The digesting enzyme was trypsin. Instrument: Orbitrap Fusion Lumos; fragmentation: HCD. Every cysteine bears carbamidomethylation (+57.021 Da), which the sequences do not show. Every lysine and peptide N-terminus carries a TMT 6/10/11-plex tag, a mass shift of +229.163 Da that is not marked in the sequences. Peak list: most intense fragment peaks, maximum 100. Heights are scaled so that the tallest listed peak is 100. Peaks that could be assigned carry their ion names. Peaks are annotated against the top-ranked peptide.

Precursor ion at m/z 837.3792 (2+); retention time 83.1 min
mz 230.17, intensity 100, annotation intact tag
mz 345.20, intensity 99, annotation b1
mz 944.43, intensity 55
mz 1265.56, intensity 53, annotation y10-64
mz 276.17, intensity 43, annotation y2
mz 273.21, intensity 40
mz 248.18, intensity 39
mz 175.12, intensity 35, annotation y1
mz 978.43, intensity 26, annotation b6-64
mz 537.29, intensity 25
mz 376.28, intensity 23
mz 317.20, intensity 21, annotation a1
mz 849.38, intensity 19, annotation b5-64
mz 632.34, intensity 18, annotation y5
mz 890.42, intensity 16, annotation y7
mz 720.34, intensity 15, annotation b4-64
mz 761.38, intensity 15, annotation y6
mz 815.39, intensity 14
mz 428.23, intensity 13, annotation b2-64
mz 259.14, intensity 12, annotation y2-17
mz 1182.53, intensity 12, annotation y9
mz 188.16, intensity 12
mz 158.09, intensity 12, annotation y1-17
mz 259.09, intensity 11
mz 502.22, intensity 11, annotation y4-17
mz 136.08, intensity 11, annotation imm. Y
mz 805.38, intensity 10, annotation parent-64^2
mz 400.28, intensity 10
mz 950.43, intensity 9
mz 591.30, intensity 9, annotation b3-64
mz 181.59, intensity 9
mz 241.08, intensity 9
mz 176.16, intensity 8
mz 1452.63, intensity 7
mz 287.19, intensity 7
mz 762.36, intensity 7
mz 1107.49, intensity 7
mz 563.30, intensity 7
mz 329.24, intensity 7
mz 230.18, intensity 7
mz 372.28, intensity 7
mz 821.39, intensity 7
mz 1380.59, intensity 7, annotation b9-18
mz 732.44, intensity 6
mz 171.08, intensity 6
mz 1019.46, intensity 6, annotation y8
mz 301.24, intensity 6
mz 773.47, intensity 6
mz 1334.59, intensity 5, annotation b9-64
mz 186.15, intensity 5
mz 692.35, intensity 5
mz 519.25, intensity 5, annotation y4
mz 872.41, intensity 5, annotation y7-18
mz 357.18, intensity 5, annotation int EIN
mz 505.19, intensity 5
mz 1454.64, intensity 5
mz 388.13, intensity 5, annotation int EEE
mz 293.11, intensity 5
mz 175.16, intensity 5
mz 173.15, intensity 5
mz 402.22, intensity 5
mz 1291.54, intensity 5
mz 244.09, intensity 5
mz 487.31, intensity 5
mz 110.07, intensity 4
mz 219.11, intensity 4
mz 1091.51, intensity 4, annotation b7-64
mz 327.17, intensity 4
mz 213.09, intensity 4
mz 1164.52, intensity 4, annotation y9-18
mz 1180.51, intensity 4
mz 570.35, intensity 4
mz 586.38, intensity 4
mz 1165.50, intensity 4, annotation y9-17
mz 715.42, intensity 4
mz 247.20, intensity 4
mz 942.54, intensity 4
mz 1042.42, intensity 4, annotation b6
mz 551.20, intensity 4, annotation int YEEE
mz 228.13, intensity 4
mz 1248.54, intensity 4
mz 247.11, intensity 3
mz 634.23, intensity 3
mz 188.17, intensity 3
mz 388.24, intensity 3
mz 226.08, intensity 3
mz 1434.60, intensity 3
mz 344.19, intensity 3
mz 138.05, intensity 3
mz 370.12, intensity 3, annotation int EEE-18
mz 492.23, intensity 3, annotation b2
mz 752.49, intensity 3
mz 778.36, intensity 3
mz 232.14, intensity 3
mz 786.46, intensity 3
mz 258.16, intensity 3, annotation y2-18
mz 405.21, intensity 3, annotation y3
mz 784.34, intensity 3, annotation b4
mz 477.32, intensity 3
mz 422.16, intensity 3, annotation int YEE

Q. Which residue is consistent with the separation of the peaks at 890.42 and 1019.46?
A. The residue matching the gap of 129.04 is glutamate (E), residue mass 129.04.

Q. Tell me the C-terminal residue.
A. Residue: arginine (R).

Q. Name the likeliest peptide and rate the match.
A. N(+0.98)M(+15.99)YEEEINETR (near certain, 99%)